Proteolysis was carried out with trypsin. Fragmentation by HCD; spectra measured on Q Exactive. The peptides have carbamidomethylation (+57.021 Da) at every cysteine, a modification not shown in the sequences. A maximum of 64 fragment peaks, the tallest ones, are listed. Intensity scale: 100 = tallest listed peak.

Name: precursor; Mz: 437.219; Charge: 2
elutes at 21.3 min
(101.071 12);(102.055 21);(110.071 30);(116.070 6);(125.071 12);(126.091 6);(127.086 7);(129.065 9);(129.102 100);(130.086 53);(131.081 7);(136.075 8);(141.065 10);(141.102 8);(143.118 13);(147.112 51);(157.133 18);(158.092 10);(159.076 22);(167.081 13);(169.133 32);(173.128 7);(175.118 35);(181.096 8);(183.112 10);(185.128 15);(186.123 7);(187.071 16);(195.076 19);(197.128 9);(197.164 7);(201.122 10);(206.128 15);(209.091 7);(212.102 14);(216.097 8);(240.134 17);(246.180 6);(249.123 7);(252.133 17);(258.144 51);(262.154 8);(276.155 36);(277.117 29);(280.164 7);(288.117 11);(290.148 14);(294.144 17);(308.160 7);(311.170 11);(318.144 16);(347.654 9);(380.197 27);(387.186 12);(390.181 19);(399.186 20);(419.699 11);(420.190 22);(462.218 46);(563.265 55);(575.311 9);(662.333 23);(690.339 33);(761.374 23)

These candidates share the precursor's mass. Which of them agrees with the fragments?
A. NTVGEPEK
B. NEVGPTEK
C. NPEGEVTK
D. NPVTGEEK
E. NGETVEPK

The answer is D. Matched ions (b and y): 4 for A, 3 for B, 4 for C, 8 for D and 2 for E.

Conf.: 0.99
Annotated peaks:
| m/z | ion |
|---|---|
| 147.11 | y1 |
| 276.16 | y2 |
| 462.22 | y4 |
| 563.27 | y5 |
| 662.33 | y6 |
| 380.20 | y7^2 |
| 212.10 | b2 |
| 311.17 | b3 |
| 129.10 | y1-H2O |
| 130.09 | y1-NH3 |
| 258.14 | y2-H2O |
| 387.19 | y3-H2O |
| 195.08 | b2-NH3 |
| 294.14 | b3-NH3 |
| 288.12 | internal TGE |
| 102.06 | imm. E |